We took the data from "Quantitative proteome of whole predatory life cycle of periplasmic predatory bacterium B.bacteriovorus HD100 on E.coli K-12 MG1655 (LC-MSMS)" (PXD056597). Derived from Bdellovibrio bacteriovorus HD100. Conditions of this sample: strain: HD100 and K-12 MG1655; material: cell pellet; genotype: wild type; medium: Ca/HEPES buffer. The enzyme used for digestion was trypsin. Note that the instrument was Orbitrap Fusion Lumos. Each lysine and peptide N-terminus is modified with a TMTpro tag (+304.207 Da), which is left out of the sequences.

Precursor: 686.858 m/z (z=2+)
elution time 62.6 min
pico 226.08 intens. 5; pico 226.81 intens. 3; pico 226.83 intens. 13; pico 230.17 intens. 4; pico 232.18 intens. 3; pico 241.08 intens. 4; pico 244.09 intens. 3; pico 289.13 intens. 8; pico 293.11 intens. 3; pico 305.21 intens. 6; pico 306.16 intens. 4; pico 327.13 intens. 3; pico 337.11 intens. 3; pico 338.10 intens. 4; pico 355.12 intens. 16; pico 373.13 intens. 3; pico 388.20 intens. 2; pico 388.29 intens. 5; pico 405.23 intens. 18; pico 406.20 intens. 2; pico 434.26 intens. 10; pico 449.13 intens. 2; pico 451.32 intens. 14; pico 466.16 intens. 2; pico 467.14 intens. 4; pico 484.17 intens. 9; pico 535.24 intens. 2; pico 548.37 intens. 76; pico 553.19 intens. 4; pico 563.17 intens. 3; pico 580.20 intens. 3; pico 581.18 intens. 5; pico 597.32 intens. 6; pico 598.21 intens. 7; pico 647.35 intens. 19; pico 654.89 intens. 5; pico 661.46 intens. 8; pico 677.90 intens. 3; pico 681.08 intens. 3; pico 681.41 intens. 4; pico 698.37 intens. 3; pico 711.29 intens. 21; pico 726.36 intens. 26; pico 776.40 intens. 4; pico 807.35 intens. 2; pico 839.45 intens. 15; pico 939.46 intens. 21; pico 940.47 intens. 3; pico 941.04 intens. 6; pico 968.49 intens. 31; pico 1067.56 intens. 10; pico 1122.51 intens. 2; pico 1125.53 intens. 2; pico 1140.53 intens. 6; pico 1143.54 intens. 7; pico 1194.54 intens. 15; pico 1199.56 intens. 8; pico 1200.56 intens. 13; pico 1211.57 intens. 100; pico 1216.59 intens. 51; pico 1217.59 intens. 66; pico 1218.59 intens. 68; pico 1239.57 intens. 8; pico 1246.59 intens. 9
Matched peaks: 306.16 = y2, 405.23 = y3, 647.35 = y5, 776.40 = y6, 939.46 = y7, 434.26 = b1, 597.32 = b2, 726.36 = b3, 839.45 = b4, 968.49 = b5, 1067.56 = b6, 289.13 = y2-NH3, 388.20 = y3-NH3, 698.37 = a3, 406.20 = internal-YEL, 535.24 = internal-YELE, 305.21 = intact tag
Sequences that fit:
1. EYELEVMR [very high]
Elemental formula: C54[13C]7H98N12[15N]2O19S
Matched intensity: 23%
Bonds covered: 6 of 7
Source protein: Carbamoyl-phosphate synthase (carB, Q6MPJ5)
Residues: 215-222
Taxon: Bdellovibrio bacteriovorus